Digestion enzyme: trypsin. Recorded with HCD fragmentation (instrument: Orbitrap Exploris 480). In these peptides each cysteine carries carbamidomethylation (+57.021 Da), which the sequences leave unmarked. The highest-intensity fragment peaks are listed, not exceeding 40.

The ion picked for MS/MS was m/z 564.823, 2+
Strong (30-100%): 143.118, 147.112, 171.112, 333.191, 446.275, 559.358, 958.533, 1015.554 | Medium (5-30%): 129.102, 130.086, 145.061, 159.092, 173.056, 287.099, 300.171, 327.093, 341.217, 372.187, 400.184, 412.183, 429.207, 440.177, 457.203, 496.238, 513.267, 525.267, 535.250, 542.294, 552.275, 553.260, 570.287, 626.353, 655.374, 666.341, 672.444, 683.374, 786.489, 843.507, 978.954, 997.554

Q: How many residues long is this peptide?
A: Length: 10 residues.

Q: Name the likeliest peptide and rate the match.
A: LGN[+0.9840]GNILIWK
Estimated probability: 99%

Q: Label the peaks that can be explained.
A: 147.112 (y1+); 333.191 (y2+); 446.275 (y3+); 559.358 (y4+); 672.444 (y5+); 786.489 (y6+); 843.507 (y7+); 958.533 (y8+); 1015.554 (y9+); 171.112 (b2+); 457.203 (b5+); 570.287 (b6+); 683.374 (b7+); 129.102 (y1-H2O+); 130.086 (y1-NH3+); 440.177 (b5-NH3+); 552.275 (b6-H2O+); 553.260 (b6-NH3+); 666.341 (b7-NH3+); 143.118 (a2+); 429.207 (a5+); 542.294 (a6+); 655.374 (a7+); 145.061 (internal-GN[+0.9840]-CO); 173.056 (internal-GN[+0.9840]); 287.099 (internal-N[+0.9840]GN); 300.171 (internal-IW); 341.217 (internal-NIL); 400.184 (internal-N[+0.9840]GNI); 159.092 (immonium W)

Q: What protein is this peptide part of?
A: RNB domain-containing protein (HID58_089999, A0ABQ7Y0M8, Brassica napus), residues 156 to 165 (other genes whose proteins hold it: 3).

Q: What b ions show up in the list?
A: b2, b5, b6 and b7.